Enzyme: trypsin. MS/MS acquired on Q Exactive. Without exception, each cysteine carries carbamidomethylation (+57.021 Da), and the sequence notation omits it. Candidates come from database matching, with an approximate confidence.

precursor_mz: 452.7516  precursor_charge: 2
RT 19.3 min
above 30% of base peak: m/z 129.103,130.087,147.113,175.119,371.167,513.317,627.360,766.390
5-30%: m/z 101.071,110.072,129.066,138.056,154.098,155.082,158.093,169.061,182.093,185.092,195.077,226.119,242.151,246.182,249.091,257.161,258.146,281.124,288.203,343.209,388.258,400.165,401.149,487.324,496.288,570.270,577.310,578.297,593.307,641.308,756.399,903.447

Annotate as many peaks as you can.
[(129.103, "y1-H2O"), (147.113, "y1"), (130.087, "y1-NH3"), (570.270, "b6-H2O"), (246.182, "y2"), (388.258, "y4"), (401.149, "b4-NH3"), (641.308, "b7-H2O"), (242.151, "internal VAA"), (101.071, "a1"), (487.324, "y5"), (182.093, "b2-H2O"), (400.165, "b4-H2O")]

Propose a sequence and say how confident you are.
* QAAM[Oxidation]VAAVK [high]

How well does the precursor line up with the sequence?
With a calculated m/z of 452.7497, the error comes to +4.3 ppm.

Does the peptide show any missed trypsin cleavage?
None present.